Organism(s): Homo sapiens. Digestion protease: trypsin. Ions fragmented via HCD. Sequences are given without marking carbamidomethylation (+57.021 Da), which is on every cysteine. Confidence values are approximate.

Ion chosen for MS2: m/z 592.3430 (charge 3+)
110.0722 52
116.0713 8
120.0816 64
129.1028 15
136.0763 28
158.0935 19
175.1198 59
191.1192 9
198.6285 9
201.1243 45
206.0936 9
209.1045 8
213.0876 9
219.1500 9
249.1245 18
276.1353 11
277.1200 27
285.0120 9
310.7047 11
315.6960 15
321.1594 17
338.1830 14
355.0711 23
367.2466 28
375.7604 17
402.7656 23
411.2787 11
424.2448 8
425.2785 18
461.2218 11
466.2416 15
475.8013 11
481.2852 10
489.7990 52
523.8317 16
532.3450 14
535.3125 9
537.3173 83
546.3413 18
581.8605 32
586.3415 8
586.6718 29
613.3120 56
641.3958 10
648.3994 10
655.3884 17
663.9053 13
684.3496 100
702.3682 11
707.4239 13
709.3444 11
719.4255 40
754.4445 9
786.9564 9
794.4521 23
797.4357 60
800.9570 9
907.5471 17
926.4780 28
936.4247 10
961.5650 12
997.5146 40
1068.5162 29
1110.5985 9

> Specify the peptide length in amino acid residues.
14 residues long.

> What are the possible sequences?
[Gln->pyro-Glu]-QRRKLIAEIAFQYR
Estimated confidence: 0.99

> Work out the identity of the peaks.
120.0816 → Imm-F
136.0763 → Imm-Y
158.0935 → y1-NH3
175.1198 → y1
276.1353 → internal FQ
321.1594 → y2-NH3
338.1830 → y2
424.2448 → b3
425.2785 → b7^2
466.2416 → y3
481.2852 → b8-NH3^2
489.7990 → b8^2
535.3125 → b4-NH3
546.3413 → b9^2
581.8605 → b10^2
586.3415 → prec-H2O^3
586.6718 → prec-NH3^3
613.3120 → y4
648.3994 → b5-NH3
655.3884 → b11^2
684.3496 → y5
719.4255 → b12^2
754.4445 → y12^2
797.4357 → y6
800.9570 → b13^2
926.4780 → y7
961.5650 → b8-NH3
997.5146 → y8
1110.5985 → y9

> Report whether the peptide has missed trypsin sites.
Total missed: 3 (after R2, R3 and K4).

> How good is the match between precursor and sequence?
The m/z calculates to 592.3407, so the error is +3.9 ppm.

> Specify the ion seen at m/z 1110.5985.
Identity of m/z 1110.5985: y9 - the last 9 residues (IAEIAFQYR), charge 1+.